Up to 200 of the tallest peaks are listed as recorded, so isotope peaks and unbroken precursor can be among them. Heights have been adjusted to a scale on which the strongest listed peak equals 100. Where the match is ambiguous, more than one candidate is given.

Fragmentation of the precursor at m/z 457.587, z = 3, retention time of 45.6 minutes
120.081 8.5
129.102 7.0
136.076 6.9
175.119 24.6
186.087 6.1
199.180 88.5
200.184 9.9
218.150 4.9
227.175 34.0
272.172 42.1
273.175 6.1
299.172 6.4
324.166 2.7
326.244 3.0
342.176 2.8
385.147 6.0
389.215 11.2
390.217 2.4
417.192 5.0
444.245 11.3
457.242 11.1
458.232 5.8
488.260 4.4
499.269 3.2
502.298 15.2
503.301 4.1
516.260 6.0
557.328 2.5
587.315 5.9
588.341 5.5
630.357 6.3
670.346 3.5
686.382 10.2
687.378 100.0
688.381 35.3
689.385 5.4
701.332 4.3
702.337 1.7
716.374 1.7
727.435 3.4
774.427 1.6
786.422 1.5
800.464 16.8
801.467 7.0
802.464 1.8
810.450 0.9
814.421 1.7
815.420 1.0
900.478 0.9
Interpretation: REMVQGLLPEAK (0.90)
Calculated monoisotopic mass: 1369.7388 Da | Explained intensity: 8% | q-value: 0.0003 | Protein: Integrator complex subunit 11 (Ints11, Q9CWS4) | Residues: 463-474 | Organism: Mus musculus | Precursor neutral mass: 1369.739 Da | Order not fixed by the main ion series: R1-M3, G6-L7, P9-E10, A11-K12
Assigned peaks: y1-18 at 129.10, y2 at 218.15, b3 at 417.19, y4 at 444.25, b4 at 516.26, y5 at 557.33, y7 at 727.44, b7 at 814.42, b7 iso1 at 815.42

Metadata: The sample analysed here came from Mus musculus. The sample: material: nuclear extract; extract: GFP-trap immunoprecipitate. Enzyme used for proteolysis: trypsin. Data were collected with HCD fragmentation on Q Exactive HF-X.